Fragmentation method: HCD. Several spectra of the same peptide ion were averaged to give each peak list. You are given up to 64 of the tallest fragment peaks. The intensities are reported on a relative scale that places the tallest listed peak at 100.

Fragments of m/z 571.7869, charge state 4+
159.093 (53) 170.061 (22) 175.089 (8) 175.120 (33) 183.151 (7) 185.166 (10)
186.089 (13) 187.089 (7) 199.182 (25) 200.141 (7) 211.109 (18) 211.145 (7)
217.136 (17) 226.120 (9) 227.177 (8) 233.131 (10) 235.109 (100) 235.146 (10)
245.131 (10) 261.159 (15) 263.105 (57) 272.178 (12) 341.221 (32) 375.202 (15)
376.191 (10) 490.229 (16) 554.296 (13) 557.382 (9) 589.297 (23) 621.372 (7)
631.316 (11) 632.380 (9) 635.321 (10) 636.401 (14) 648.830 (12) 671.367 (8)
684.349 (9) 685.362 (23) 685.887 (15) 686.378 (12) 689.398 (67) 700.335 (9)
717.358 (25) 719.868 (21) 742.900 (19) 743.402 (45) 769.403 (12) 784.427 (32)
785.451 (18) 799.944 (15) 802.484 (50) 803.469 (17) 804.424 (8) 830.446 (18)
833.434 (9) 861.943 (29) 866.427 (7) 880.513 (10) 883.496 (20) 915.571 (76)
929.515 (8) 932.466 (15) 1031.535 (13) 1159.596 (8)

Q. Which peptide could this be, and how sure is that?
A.
#1 DFLWGGAVAAHQVEGGWNKGGK 0.99

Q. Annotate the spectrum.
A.
a2: 235.109
b2: 263.105
Imm-W: 159.093
y18^2: 861.943
y14^2: 719.868
y3: 261.159
y9: 932.466
int GGA: 186.089
y10: 1031.535
y12^2: 648.830
y15^2: 769.403
b3: 376.191
y13^2: 684.349
y17^2: 833.434
y11: 1159.596

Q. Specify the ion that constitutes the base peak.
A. mz=235.109; ion=a2; description=the first 2 residues (DF), charge 1+, minus CO